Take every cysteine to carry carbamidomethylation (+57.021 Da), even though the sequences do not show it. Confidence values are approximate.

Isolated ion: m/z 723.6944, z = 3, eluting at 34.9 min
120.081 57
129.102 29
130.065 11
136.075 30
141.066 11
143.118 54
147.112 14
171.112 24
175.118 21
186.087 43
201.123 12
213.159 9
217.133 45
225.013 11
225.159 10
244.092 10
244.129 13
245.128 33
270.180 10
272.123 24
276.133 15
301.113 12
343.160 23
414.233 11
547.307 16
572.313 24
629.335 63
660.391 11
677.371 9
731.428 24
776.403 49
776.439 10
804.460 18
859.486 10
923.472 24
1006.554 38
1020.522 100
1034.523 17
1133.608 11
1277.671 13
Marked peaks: 175.118 y1+, 572.313 y5+, 629.335 y6+, 776.403 y7+, 923.472 y8+, 1020.522 y9+, 1133.608 y10+, 186.087 b2+, 213.159 internal IV, 217.133 internal PF-CO, 244.092 internal GEG, 245.128 internal PF, 120.081 F immonium, 136.075 Y immonium
Likeliest peptide: ANMGEGTYIVLPFFGPSNVR [90%]
Elemental formula: C99H149N25O28S | Intensity explained: 54% | Bonds covered: 8 of 19 | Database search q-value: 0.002 | Protein match: Putative VacJ lipoprotein (vacJ, Q1Q2A2) | Position in protein: 244-263 | Order not fixed by the main ion series: A1-N2, M3-V10, P16-V19

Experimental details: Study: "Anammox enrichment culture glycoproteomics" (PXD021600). Organisms in this study: Candidatus Kuenenia stuttgartensis and Candidatus Brocadia sapporoensis. Digest: trypsin. These are HCD spectra acquired on Q Exactive.